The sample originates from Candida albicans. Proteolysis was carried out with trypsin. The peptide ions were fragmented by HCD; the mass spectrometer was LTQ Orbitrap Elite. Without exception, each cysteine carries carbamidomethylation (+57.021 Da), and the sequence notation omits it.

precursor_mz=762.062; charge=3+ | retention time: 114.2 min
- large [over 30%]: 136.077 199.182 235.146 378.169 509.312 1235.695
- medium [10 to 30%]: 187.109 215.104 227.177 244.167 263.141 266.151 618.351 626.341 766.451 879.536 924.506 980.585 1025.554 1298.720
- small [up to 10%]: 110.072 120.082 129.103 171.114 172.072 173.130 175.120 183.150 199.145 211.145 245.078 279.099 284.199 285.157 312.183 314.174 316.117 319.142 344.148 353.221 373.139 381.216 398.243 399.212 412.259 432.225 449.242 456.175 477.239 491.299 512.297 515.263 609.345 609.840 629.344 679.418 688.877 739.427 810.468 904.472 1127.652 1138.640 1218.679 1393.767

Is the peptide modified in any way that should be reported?
Modifications to report: none.

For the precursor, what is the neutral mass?
2283.164 Da, which is the difference m/z − 1.00728 multiplied by 3.

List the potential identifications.
VYDVVDEAGTPLTNAINLSHR
Conf.: 0.99

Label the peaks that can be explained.
ion	m/z
imm. H	110.072
imm. Y	136.077
y1	175.120
internal PL-CO	183.150
internal DV-CO	187.109
internal VV	199.145
internal PL	211.145
internal DV	215.104
a2	235.146
internal DE	245.078
b2	263.141
internal YD	279.099
y2	312.183
internal DVV	314.174
internal DEA	316.117
internal VDE	344.148
internal DEAG	373.139
b3	378.169
y3	399.212
a4	449.242
b4	477.239
y4	512.297
y11-H2O^2	609.345
y11-NH3^2	609.840
y11^2	618.351
y5	626.341
y13-NH3^2	688.877
y6	739.427
y7	810.468
y17^2	904.472
y8	924.506
y9	1025.554
y10	1138.640
y11	1235.695
y13	1393.767
Apparently also in the isolation window: LIGNFTLSGIPPAPK, 2+, precursor 762.95. Ions: b2 227.177, y2 244.167, b3 284.199, b4 398.243, y4 412.259, y5 509.312, y7 679.418, y8 766.451, y9 879.536, y10 980.585, y11 1127.652, y13 1298.720